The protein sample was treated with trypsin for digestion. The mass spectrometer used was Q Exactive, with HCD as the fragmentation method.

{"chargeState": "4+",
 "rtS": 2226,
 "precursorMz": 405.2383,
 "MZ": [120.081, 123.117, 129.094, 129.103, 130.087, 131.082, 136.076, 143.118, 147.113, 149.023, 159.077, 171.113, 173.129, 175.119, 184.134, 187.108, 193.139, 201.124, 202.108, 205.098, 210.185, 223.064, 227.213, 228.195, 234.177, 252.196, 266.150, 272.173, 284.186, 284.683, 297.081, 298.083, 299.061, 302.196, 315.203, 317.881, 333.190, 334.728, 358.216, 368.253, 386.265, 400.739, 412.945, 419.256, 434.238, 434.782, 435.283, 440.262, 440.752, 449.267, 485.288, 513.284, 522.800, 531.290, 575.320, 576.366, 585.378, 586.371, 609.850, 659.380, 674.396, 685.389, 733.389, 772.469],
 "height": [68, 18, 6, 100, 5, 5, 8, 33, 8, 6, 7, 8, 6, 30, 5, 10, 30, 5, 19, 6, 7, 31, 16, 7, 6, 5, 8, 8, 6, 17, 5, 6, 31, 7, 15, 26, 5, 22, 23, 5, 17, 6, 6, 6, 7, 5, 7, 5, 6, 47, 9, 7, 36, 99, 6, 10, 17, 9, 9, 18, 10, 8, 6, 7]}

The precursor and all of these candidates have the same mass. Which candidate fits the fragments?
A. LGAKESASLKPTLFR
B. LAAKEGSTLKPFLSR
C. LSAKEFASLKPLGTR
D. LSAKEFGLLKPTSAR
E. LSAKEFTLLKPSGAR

D; LSAKEFGLLKPTSAR. b and y ions that find a matching peak: 2 for A, 1 for B, 4 for C, 10 for D and 3 for E.

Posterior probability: 99%
Marked peaks: y1 175.119, y3 333.190, y4 434.238, y5 531.290, y5++ 266.150, y6 659.380, y7 772.469, y11++ 609.850, b2 201.124, b7 733.389, y5-H2O 513.284, a2 173.129, parent-H2O++++ 400.739, imm F 120.081